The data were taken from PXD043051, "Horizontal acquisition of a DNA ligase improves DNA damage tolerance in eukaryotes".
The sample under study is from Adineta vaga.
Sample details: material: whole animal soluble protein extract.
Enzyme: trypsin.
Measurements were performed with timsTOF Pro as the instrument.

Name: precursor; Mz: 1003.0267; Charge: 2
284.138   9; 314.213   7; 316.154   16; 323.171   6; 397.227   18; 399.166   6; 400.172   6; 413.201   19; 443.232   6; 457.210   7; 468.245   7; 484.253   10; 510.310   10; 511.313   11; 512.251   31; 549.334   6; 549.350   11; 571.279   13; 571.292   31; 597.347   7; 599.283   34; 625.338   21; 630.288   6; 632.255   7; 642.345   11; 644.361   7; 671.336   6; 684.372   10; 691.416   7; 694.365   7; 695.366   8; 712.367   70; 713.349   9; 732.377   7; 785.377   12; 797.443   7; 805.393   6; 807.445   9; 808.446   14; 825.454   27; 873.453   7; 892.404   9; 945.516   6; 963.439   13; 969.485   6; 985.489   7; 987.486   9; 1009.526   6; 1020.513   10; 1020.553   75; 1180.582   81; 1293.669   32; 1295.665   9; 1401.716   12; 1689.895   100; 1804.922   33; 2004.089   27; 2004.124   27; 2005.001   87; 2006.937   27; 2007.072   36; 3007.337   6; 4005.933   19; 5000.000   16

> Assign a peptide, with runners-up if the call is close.
  SIDPWLLC(cam)PTC(cam)LFLAAK - firm

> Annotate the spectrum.
549.334 (y5), 1020.553 (y9), 1180.582 (y10), 1293.669 (y11), 1689.895 (y14), 1804.922 (y15), 316.154 (b3), 413.201 (b4), 599.283 (b5), 712.367 (b6), 825.454 (b7), 985.489 (b8), 695.366 (y12-NH3++), 694.365 (b6-H2O), 807.445 (b7-H2O), 571.292 (a5), 684.372 (a6), 284.138 (internal-PW), 397.227 (internal-PWL), 399.166 (internal-DPW), 510.310 (internal-PWLL), 512.251 (internal-IDPW), 732.377 (internal-PTC(cam)LFL)

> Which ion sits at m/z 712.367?
The m/z 712.367 peak is b6, meaning the first 6 residues (SIDPWL), charge 1+.

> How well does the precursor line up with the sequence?
The mass error is +8.8 ppm, as the calculated m/z is 1003.0179.

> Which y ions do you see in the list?
y5, y9, y10, y11, y14 and y15.

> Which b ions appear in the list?
b3, b4, b5, b6, b7 and b8.